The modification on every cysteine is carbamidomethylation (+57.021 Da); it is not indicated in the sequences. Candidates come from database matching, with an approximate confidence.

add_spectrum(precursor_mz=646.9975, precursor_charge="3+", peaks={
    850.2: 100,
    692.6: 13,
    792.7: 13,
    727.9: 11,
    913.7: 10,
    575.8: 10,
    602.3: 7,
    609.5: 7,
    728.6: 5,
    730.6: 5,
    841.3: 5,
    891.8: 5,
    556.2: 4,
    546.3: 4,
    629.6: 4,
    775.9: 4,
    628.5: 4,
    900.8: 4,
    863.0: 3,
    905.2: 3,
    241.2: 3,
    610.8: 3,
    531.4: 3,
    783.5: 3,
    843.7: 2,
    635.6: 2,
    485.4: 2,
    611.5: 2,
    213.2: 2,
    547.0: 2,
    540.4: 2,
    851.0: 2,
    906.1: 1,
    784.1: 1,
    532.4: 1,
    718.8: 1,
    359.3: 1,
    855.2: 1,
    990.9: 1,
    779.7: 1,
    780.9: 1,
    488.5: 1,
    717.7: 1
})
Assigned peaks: 730.6 -> y6, 843.7 -> y7 +L, 546.3 -> y9^2+ +TF, 610.8 -> y10^2+ +E, 692.6 -> y11^2+ +Y, 727.9 -> y12^2+ +A, 792.7 -> y13^2+ +E, 850.2 -> y14^2+ +D, 900.8 -> y15^2+ +T, 241.2 -> b2 +(+26)-IT, 485.4 -> b4 +DE, 556.2 -> b5 +A, 783.5 -> y13-18^2+, 213.2 -> a2
Candidate: (+26)-ITDEAYETFLKNEIAR - 80%

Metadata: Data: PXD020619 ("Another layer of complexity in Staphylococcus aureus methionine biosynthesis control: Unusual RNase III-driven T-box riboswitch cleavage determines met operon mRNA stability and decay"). The specimen is from Staphylococcus aureus subsp. aureus str. Newman. Enzymatic digestion was performed using trypsin. Fragment tolerance: 0.5 m/z.